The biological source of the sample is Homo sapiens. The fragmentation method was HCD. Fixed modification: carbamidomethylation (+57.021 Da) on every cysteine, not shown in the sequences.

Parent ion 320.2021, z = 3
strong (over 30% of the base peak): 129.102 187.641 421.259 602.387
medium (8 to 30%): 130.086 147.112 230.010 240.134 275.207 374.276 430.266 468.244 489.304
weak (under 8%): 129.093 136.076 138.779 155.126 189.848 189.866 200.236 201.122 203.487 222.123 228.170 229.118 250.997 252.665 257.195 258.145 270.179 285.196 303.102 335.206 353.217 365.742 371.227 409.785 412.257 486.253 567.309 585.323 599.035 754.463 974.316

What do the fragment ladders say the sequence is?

Since the precursor at m/z 320.2021 has charge 3+, its neutral mass is 957.584 Da.

Here is the y series, read from the C-terminus and starting from water plus a proton (19.018):
y1 147.112: +128.094 = K
y2 275.207: +128.095 = K
y3 374.276: +99.069 = V
y4 489.304: +115.028 = D
y5 602.387: +113.083 = L/I
Intact peptide (MH+) less the final y ion: 356.20 = a gap, not read here

From a start of one proton (1.007), the b ions read from the N-terminal end:
b2 229.118: +228.111 = a mass that would fit D + L/I, or E + V, or M + P
b 585.323: +356.205 = a gap, not read here
Last b ion to MH+ minus water: 355.26 = a gap, not read here

Joining the ladders at b 229.118 and y 602.387: 128.09 = K

From these steps alone: [228.111]KLDVKK. Mass does not tell L from I, so L stands for either.

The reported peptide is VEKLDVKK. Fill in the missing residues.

- VE: calculated 228.111, observed 228.111
Total: 957.586 Da calculated, 957.584 Da from the precursor.

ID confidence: almost certain, 99%
Peak annotations: 129.10 is y1-H2O | 421.26 is y7-H2O(2+) | 187.64 is y3(2+) | 602.39 is y5 | 240.13 is internal EK-H2O | 275.21 is y2 | 147.11 is y1 | 130.09 is y1-NH3 | 430.27 is y7(2+) | 489.30 is y4 | 374.28 is y3 | 201.12 is a2 | 353.22 is internal EKL-H2O | 567.31 is b5-H2O | 365.74 is y6(2+) | 229.12 is b2 | 585.32 is b5 | 257.20 is y2-H2O | 486.25 is internal EKLD | 371.23 is internal EKL | 228.17 is internal VK | 258.15 is internal EK